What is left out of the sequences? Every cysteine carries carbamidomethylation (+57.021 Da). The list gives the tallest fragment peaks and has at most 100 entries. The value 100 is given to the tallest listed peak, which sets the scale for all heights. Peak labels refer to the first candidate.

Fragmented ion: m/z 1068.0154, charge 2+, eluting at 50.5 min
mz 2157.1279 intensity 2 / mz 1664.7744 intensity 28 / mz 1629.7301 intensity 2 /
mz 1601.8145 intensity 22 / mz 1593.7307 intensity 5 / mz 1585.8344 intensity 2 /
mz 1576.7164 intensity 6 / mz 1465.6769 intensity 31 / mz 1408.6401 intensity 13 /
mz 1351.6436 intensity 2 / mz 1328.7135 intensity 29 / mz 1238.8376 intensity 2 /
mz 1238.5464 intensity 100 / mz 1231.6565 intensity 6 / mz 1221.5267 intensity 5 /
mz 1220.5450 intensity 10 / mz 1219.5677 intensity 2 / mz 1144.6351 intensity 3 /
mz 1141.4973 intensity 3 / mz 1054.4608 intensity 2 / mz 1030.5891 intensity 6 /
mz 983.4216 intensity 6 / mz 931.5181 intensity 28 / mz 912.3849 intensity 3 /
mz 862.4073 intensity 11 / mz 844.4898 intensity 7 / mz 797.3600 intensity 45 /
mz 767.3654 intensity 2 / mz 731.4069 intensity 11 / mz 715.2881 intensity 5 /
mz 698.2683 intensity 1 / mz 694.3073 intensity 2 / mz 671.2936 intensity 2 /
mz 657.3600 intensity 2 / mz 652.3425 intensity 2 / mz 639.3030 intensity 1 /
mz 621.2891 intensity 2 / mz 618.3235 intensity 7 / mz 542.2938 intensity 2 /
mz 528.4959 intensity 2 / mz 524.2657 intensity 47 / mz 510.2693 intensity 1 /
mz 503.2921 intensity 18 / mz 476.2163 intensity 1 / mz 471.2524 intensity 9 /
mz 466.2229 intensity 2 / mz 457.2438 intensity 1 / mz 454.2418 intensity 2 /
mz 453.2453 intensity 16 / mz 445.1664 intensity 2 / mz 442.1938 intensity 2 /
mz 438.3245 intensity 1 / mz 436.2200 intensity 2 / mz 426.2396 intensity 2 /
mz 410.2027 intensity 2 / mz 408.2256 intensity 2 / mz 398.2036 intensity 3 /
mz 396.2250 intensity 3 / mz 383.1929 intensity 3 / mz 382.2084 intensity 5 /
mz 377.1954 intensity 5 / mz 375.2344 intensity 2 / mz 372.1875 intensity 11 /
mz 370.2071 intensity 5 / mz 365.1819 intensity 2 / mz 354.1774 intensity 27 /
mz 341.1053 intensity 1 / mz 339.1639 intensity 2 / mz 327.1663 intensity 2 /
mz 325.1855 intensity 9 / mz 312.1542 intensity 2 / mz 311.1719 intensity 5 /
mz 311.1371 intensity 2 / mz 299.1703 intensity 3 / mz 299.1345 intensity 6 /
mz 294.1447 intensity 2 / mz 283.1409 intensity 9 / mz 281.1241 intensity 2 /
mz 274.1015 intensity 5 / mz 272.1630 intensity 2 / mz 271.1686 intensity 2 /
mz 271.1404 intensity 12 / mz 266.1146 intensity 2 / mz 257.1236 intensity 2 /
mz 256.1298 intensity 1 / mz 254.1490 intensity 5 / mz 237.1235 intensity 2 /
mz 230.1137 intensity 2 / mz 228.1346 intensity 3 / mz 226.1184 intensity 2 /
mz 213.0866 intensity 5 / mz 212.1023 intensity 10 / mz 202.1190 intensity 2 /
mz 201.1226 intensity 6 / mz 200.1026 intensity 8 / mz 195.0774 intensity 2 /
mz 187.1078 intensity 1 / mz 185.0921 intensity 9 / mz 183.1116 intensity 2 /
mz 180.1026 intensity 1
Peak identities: y3 +MAR = 377.1954, y4 +F = 524.2657, y7 +SAD = 797.3600, y8 +D = 912.3849, y9 +A = 983.4216, y10 +A = 1054.4608, y11 +S = 1141.4973, y12 +P = 1238.5464, y13 +I = 1351.6436, y14 +G = 1408.6401, y15 +G = 1465.6769, y16 +Q = 1593.7307, y17 +A = 1664.7744, b3 +AAQ = 271.1404, b4 +T = 372.1875, b5 +V = 471.2524, b6 +A = 542.2938, y5-H2O = 621.2891, y12-H2O = 1220.5450, y12-NH3 = 1221.5267, y16-NH3 = 1576.7164, b4-H2O = 354.1774, b5-H2O = 453.2453, b7-H2O = 652.3425, b9-NH3 = 767.3654, internal-TV-H2O = 183.1116, internal-PS = 185.0921, internal-AQ = 200.1026, internal-TV = 201.1226, internal-QT-CO = 202.1190, internal-QT-H2O = 212.1023, internal-GGI = 228.1346, internal-QT = 230.1137, internal-PSA = 256.1298, internal-AQG = 257.1236, internal-ADS = 274.1015, internal-VAQ = 299.1703, internal-GGIP = 325.1855, internal-PSAA = 327.1663, internal-PSAAD = 442.1938
Leading candidate: AAQTVAQGGIPSAADSADFMAR
Probability correct: 99%
Modified residues: none; Elemental formula: C89H143N27O32S; Calculated monoisotopic mass: 2134.0113 Da; Error: +2.3 ppm; Share of listed intensity explained: 63%; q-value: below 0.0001; Source protein: Uncharacterized protein (LMXM_34_1080, E9B5Y7); Observed mass: 2134.016 Da; Stretches of unproven order: A1-Q3, S16-D18, M20-R22

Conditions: The biological source of the sample is Leishmania mexicana MHOM/GT/2001/U1103. Experimental condition: strain: MHOM/GT/2001/U1103 Cas9 T7; material: flagellar skeletons (axonemes) of promastigotes; genotype: parental (Cas9 T7); extract: detergent- and salt-insoluble flagellar skeleton fraction. The peptides result from digestion with trypsin. Instrument: Q Exactive; fragmentation: HCD.